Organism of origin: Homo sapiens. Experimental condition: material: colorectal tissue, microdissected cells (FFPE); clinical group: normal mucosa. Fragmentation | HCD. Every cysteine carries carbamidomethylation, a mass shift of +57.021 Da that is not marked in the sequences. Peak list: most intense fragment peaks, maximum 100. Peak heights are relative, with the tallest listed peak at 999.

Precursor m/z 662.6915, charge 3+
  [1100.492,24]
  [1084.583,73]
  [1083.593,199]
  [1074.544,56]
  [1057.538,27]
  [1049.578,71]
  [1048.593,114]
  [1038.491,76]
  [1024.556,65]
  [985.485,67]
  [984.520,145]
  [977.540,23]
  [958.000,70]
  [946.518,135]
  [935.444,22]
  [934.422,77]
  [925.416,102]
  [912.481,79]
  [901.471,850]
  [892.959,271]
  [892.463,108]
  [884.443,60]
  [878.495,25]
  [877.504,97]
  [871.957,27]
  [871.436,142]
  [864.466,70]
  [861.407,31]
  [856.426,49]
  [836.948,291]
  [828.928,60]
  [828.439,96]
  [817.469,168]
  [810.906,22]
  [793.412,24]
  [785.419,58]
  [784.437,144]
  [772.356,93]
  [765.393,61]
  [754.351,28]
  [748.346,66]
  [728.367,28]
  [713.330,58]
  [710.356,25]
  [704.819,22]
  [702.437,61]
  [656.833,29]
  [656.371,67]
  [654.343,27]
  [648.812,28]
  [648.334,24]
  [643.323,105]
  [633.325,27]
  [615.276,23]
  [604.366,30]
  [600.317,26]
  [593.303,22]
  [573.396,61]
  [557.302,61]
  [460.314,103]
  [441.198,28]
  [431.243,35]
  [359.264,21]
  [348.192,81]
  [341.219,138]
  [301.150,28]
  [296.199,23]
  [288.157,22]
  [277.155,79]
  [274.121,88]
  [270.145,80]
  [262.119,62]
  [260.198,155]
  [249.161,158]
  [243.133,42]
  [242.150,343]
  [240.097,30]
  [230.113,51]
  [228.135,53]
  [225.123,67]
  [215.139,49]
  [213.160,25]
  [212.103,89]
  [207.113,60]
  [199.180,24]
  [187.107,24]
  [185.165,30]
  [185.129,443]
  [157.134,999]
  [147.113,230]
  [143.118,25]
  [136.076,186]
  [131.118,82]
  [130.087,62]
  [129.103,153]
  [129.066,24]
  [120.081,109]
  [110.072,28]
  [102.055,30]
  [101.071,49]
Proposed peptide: ALESRVQQQEDEITVLK - 99%
Mods: none
Chemical formula: C84H144N24O31
Precursor mass error: +4.9 ppm
Backbone bonds with an ion: 15 of 16
Source protein: Echinoderm microtubule-associated protein-like 4 (EML4, Q9HC35)
Protein positions: 26-42
Annotation:
ion	m/z
imm Q	101.07
imm E	102.06
y1-H2O	129.10
y1-NH3	130.09
y1	147.11
a2	157.13
b2	185.13
int VL-CO	185.17
int VL	213.16
int IT	215.14
int LE-H2O	225.12
int VQ	228.14
int LE	243.13
y2	260.20
b5-H2O++	270.15
y3	359.26
y4	460.31
b5	557.30
y5	573.40
y10-NH3++	593.30
b6	656.37
y11-H2O++	656.83
y6	702.44
b7	784.44
y7	817.47
y14-NH3++	828.44
y14++	836.95
y15-H2O++	892.46
y15-NH3++	892.96
y15++	901.47
b8	912.48
y8	946.52
y16++	958.00
y9-NH3	1057.54